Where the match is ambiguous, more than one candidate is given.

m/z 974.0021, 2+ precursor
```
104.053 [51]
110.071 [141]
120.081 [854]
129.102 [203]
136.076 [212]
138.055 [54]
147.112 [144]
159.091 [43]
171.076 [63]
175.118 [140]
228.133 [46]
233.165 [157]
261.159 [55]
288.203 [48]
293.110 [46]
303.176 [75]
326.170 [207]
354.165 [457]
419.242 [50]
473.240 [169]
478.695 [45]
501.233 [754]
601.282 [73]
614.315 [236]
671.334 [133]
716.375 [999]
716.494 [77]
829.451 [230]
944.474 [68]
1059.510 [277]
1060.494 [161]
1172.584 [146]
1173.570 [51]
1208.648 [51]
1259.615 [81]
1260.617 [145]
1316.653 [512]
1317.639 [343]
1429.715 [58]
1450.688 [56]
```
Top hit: QEIFLGSLDDIPAEMLR (very strong)
PTMs: none | Formula: C86H139N21O28S | Calculated monoisotopic mass: 1945.9819 Da | Backbone bonds with an ion: 11 of 16 | From protein: Elongator complex protein 4 (Elp4, Q9VMQ7) | Residues: 75-91 | Precursor neutral mass: 1945.990 Da
Ions assigned: 104.053 immonium M | 120.081 immonium F | 175.118 y1 | 233.165 IF-28 internal | 261.159 IF internal | 288.203 y2 | 326.170 DIP internal | 354.165 b3-17 | 419.242 y3 | 501.233 b4-17 | 614.315 b5-17 | 671.334 b6-17 | 716.375 y6 | 829.451 y7 | 944.474 y8 | 1059.510 y9 | 1172.584 y10 | 1259.615 y11 | 1316.653 y12 | 1429.715 y13

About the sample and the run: This one is from Drosophila melanogaster. Proteolytic enzyme: trypsin. MS instrument: Q Exactive HF | fragmentation: HCD.